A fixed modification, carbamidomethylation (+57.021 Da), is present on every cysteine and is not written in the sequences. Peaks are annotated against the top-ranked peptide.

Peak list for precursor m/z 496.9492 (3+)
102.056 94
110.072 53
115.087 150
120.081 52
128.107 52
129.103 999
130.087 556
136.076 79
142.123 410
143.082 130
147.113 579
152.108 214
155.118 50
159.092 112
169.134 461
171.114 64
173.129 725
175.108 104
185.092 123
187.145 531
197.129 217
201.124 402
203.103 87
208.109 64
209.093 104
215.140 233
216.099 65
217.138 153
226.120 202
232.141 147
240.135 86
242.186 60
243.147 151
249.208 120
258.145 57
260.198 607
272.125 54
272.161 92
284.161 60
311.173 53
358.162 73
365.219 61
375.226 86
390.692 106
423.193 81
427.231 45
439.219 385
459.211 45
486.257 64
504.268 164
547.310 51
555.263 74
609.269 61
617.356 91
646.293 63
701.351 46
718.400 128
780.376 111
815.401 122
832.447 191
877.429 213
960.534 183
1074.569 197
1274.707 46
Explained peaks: 147.113 y(1), 260.198 y(2), 375.226 y(3), 504.268 y(4), 617.356 y(5), 718.400 y(6), 832.447 y(7), 960.534 y(8), 1274.707 y(11), 215.140 b(2), 129.103 y(1)-H2O, 130.087 y(1)-NH3, 242.186 y(2)-H2O, 486.257 y(4)-H2O, 197.129 b(2)-H2O, 187.145 a(2), 358.162 IED internal, 459.211 TIED internal, 102.056 imm E
Match: LTTVNKNTIEDLK
Certainty: 0.99
Chemical formula: C64H113N17O23; Theoretical neutral mass: 1487.8195 Da; Precursor mass error: +4.2 ppm; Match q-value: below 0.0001; Stretches of unproven order: L1-T2, T3-N5

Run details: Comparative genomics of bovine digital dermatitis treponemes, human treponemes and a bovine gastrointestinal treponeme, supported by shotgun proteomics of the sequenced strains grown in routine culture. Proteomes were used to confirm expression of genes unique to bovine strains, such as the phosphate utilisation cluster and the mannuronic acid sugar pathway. Experimental condition: material: cell pellet. The digest was prepared with trypsin. The instrument used was Q Exactive.